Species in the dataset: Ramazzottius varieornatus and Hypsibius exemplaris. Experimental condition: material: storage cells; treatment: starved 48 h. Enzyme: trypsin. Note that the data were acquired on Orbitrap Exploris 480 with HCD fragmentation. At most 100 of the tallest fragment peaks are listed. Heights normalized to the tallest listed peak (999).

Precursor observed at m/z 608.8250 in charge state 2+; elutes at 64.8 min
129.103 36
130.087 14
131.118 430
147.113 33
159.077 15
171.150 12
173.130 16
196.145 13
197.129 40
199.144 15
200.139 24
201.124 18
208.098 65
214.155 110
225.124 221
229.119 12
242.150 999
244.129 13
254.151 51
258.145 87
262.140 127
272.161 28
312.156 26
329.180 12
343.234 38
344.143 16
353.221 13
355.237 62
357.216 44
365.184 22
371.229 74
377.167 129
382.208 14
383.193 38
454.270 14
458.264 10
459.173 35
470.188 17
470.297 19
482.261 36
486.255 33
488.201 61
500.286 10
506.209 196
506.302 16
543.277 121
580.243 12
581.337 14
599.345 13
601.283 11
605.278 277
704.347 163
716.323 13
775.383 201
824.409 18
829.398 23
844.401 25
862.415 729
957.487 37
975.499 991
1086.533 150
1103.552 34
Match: LQISAVVEDDK - 99%
Chemical formula: C52H89N13O20; Monoisotopic mass: 1215.6347 Da; Intensity explained: 84%; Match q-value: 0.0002; From protein: Translation elongation factor EF1B beta/delta subunit guanine nucleotide exchange domain-containing protein (RvY_12384-1, A0A1D1VNJ5); Precursor neutral mass: 1215.635 Da; Order not shown by the fragments: none
Fragment ions: 147.11 (y1) | 262.14 (y2) | 377.17 (y3) | 506.21 (y4) | 605.28 (y5) | 704.35 (y6) | 775.38 (y7) | 862.42 (y8) | 975.50 (y9) | 1103.55 (y10) | 242.15 (b2) | 355.24 (b3) | 129.10 (y1-H2O) | 130.09 (y1-NH3) | 244.13 (y2-H2O) | 488.20 (y4-H2O) | 844.40 (y8-H2O) | 957.49 (y9-H2O) | 1086.53 (y10-NH3) | 543.28 (y10-H2O^2+) | 225.12 (b2-NH3) | 214.16 (a2) | 159.08 (internal SA) | 171.15 (internal VV-CO) | 173.13 (internal IS-CO) | 199.14 (internal VV) | 201.12 (internal IS) | 229.12 (internal VE) | 254.15 (internal ISA-H2O) | 258.15 (internal SAV) | 272.16 (internal ISA) | 329.18 (internal QIS) | 344.14 (internal VED) | 357.22 (internal SAVV) | 371.23 (internal ISAV) | 459.17 (internal VEDD)